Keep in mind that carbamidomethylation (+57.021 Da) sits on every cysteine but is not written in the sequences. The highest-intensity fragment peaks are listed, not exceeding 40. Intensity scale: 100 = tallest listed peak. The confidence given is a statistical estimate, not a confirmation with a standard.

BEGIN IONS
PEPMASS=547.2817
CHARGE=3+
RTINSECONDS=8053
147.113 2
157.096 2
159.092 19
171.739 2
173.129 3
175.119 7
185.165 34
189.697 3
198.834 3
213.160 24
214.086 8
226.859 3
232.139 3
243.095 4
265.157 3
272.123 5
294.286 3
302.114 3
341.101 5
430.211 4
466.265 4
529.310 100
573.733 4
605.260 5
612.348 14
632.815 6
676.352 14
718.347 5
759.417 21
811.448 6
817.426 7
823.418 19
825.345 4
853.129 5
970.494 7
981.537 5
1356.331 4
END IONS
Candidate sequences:
* IVVGDWFFM(ox)PSLGR (prob. 0.99)
Chemical formula: C78H114N18O19S
Calculated mass: 1638.8228 Da
Precursor error: +0.3 ppm
Share of listed intensity explained: 78%
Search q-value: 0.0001
Protein match: Alginate export domain-containing protein (B9G79_02685, A0A1Z3N565)
Taxon: Bdellovibrio bacteriovorus
Observed mass: 1638.823 Da
Identified fragments: y1 (175.119); y2 (232.139); y5 (529.310); y5^2 (265.157); y6 (676.352); y7 (823.418); y8 (970.494); b2 (213.160); b7 (817.426); y6-64 (612.348); y7-64 (759.417); b5-18 (466.265); a2 (185.165); int(VG) (157.096); int(VGD) (272.123); int(DW) (302.114); imm. W (159.092)

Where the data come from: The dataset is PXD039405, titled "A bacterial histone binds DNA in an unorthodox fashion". Conditions of this sample: organism: Bdellovibrio bacteriovorus; material: cells; extract: whole cell extract; method: Q Exactive, HCD, 120 min gradient. The digestion used trypsin. Fragmentation technique: HCD.